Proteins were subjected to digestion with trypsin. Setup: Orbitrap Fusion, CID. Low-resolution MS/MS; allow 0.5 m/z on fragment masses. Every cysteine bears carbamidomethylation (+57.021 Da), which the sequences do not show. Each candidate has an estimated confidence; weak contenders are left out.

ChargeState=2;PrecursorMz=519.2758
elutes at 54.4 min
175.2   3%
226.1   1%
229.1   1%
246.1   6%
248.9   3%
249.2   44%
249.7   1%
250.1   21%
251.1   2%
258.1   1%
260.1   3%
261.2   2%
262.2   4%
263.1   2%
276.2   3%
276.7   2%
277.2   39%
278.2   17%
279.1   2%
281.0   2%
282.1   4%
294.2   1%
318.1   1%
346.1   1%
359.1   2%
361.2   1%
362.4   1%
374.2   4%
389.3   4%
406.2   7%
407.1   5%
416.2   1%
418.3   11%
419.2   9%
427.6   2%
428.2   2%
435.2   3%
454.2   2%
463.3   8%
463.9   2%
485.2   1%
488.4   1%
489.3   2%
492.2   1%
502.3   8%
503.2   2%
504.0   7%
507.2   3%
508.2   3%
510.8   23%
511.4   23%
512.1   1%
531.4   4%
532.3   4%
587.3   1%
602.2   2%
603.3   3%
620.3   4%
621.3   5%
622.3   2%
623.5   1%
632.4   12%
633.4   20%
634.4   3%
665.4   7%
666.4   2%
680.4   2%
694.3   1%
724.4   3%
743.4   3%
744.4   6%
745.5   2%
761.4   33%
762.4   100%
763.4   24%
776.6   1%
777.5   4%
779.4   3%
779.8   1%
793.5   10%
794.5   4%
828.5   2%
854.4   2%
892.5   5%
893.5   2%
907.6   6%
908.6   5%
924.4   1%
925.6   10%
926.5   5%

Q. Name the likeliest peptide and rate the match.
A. LYETLGVDK 99%

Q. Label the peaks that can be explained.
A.
249.2,a(2)+
262.2,y(2)+
277.2,b(2)+
406.2,b(3)+
418.3,y(4)+
507.2,b(4)+
531.4,y(5)+
620.3,b(5)+
632.4,y(6)+
743.4,y(7)-H2O+
744.4,y(7)-NH3+
745.5,y(7)-NH3+ iso1
761.4,y(7)+

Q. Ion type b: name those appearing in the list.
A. b2, b3, b4 and b5.